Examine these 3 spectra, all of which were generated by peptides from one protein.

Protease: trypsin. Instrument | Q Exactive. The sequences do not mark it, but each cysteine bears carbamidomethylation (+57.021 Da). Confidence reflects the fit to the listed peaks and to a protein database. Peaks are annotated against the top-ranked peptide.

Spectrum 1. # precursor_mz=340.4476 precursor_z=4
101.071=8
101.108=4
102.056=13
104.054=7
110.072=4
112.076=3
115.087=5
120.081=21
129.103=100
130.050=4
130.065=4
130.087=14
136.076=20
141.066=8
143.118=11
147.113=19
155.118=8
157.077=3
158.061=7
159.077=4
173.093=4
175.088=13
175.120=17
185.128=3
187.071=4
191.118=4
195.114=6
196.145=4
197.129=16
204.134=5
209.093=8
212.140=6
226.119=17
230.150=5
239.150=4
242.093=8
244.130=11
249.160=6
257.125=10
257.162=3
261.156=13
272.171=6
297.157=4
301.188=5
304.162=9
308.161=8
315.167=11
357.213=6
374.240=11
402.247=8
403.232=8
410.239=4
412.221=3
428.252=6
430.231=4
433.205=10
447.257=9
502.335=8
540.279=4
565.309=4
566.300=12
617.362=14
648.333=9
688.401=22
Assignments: 147.113: y1 +K, 261.156: y2 +N, 374.240: y3 +L, 502.335: y4 +K, 617.362: y5 +D, 688.401: y6 +A, 565.309: y10++, 230.150: b2 +KT, 301.188: b3 +A, 430.231: b4 +E, 129.103: y1-H2O, 130.087: y1-NH3, 244.130: y2-NH3, 357.213: y3-NH3, 212.140: b2-H2O, 412.221: b4-H2O, 540.279: b5-H2O, 101.108: a1, 315.167: ADK internal, 428.252: IADK internal, 101.071: imm. Q, 102.056: imm. E
Leading candidate: KTAEQIADKLNK (99%)

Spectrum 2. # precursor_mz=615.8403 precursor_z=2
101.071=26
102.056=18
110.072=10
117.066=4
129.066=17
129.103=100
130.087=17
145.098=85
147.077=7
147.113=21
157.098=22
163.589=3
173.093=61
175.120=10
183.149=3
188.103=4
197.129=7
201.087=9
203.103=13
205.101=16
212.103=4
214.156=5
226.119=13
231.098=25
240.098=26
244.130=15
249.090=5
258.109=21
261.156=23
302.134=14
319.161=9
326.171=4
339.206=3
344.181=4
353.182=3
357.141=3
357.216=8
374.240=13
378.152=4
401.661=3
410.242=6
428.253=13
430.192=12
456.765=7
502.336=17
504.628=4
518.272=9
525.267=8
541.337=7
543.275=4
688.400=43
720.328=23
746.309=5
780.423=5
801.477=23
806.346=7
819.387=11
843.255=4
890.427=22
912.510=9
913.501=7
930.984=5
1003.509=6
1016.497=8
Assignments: 147.113: y1 +K, 261.156: y2 +N, 374.240: y3 +L, 502.336: y4 +K, 688.400: y6 +AD, 801.477: y7 +I, 173.093: b2 +TA, 302.134: b3 +E, 430.192: b4 +Q, 543.275: b5 +I, 129.103: y1-H2O, 130.087: y1-NH3, 244.130: y2-NH3, 357.216: y3-NH3, 912.510: y8-NH3, 456.765: y8-NH3++, 525.267: b5-H2O, 145.098: a2, 201.087: AE internal, 240.098: EQ-H2O internal, 258.109: EQ internal, 428.253: IADK internal, 101.071: imm. Q, 102.056: imm. E
Leading candidate: TAEQIADKLNK (99%)

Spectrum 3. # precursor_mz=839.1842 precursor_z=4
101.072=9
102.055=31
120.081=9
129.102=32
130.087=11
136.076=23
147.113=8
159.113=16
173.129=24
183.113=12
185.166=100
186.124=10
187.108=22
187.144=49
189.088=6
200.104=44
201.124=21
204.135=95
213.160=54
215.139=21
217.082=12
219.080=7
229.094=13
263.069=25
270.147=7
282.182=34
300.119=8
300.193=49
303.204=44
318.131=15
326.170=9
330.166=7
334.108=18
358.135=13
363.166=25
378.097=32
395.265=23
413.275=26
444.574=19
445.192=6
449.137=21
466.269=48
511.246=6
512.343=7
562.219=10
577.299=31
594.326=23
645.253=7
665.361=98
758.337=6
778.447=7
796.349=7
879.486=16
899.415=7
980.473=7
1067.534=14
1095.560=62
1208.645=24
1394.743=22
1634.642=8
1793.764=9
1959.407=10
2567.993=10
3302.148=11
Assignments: 147.113: y1 +K, 204.135: y2 +G, 303.204: y3 +V, 466.269: y4 +Y, 594.326: y5 +Q, 665.361: y6 +A, 778.447: y7 +I, 879.486: y8 +T, 1095.560: y10 +SE, 1208.645: y11 +I, 1394.743: y13 +SV, 213.160: b2 +LV, 300.193: b3 +S, 413.275: b4 +L, 512.343: b5 +V, 129.102: y1-H2O, 130.087: y1-NH3, 186.124: y2-H2O, 187.108: y2-NH3, 577.299: y5-NH3, 282.182: b3-H2O, 395.265: b4-H2O, 1067.534: b10-H2O, 185.166: a2, 173.129: SL-CO internal, 183.113: SL-H2O internal, 187.144: TI-CO internal, 189.088: ES-CO internal, 200.104: AQ internal, 201.124: SL internal, 215.139: TI internal, 217.082: ES internal, 219.080: M[+15.9949]A internal, 229.094: NN internal, 263.069: DM[+15.9949] internal, 300.119: SET-H2O internal, 318.131: SET internal, 330.166: TID internal, 334.108: DM[+15.9949]A internal, 358.135: NNE internal, 363.166: AQY internal, 378.097: DDM[+15.9949] internal, 445.192: EESV internal, 449.137: DDM[+15.9949]A internal, 101.072: imm. Q, 102.055: imm. E, 136.076: imm. Y
Leading candidate: LVSLVNNEESVTIDDM[+15.9949]ALSVISETIAQYVGK (99%)

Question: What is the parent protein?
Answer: Flagellar motor switch protein FliN (HMPREF9195_01569, A0AA87NQ02, Treponema medium).

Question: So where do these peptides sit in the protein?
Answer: LVSLVNNEESVTIDDMALSVISETIAQYVGK (111-141), KTAEQIADKLNK (198-209), TAEQIADKLNK (199-209).

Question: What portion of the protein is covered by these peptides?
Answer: 43 of 381 residues; coverage 11%.